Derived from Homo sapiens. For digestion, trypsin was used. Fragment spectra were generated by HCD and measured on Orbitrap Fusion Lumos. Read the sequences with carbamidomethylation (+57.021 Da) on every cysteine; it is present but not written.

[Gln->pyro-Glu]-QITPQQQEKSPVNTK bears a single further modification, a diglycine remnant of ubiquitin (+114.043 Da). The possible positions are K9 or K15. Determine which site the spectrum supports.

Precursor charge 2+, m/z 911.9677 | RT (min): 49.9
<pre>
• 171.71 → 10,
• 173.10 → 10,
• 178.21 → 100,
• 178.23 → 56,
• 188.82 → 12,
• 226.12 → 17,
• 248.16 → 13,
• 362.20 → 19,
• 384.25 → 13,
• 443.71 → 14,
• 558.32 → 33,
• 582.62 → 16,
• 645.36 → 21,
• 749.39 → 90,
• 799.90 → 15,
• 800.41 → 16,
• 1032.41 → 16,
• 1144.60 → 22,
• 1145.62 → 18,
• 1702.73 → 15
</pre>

ion(s): y2 at 248.16, y5 at 558.32 and y6 at 645.36 | fits: K9 | does not fit: K15. Result: site K9, [Gln->pyro-Glu]-QITPQQQEK[GG]SPVNTK.

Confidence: 99%
Assignments: 248.16 [y2], 362.20 [y3], 558.32 [y5], 645.36 [y6], 1144.60 [y9], 749.39 [y12++], 799.90 [y13++], 226.12 [int. PQ]